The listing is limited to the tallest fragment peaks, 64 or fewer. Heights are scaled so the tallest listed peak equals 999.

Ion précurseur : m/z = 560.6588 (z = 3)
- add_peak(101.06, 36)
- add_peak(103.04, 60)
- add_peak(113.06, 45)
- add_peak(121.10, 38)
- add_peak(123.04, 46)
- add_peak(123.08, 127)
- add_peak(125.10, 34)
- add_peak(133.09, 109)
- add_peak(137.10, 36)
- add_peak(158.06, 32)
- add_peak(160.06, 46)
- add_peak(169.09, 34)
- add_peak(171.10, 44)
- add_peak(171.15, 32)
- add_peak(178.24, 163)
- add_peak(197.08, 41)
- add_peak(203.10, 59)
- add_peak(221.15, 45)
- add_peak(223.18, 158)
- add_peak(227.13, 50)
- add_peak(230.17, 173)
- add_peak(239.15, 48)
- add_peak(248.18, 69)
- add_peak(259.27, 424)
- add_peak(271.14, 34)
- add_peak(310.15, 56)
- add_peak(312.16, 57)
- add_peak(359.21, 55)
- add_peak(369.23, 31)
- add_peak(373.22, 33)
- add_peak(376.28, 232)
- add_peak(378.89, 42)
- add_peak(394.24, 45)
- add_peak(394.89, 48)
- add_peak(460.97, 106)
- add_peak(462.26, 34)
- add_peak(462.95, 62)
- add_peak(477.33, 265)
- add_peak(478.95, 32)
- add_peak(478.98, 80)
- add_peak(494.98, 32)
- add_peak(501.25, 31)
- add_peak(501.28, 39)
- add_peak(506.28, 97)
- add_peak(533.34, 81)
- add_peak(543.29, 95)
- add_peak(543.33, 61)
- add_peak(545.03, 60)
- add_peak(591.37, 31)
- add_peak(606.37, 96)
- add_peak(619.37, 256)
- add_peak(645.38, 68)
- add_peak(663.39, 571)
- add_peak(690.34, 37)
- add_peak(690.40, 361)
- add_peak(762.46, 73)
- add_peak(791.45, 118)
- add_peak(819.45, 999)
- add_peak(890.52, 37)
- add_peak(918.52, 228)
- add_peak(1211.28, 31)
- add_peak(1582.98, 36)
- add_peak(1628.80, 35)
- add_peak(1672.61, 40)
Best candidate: [TMT6plex]-EFLAEVVGETK[TMT6plex] (confidence 99%)
Modified residues: a TMT 6/10/11-plex tag on the N-terminus and a TMT 6/10/11-plex tag on K11 | Elemental formula: C71[13C]8H128N14[15N]2O23 | Backbone bonds with an ion: 10 of 10 | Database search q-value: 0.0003 | From protein: Spore coat protein E (cotE, P14016) | Protein positions: 132-142 | Organism: Bacillus subtilis | Observed mass: 1678.955 Da | Order taken from the database: none
Annotated peaks: 230.17 tag ion, 359.21 b1, 376.28 y1, 477.33 y2, 506.28 b2, 591.37 a3, 606.37 y3, 619.37 b3, 645.38 y4-18, 663.39 y4, 690.40 b4, 762.46 y5, 791.45 a5, 819.45 b5, 890.52 a6, 918.52 b6

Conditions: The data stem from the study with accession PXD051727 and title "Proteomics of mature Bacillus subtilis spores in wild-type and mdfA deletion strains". The sample is from Bacillus subtilis PY79. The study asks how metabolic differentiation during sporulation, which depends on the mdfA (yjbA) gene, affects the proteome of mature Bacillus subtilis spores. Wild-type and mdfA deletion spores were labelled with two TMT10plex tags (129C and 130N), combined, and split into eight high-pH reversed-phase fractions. Conditions of this sample: strain: PY79; material: mature spores; extract: high pH reversed-phase peptide fraction; fraction: 4. Proteolytic enzyme: trypsin. Acquisition instrument: Orbitrap Fusion.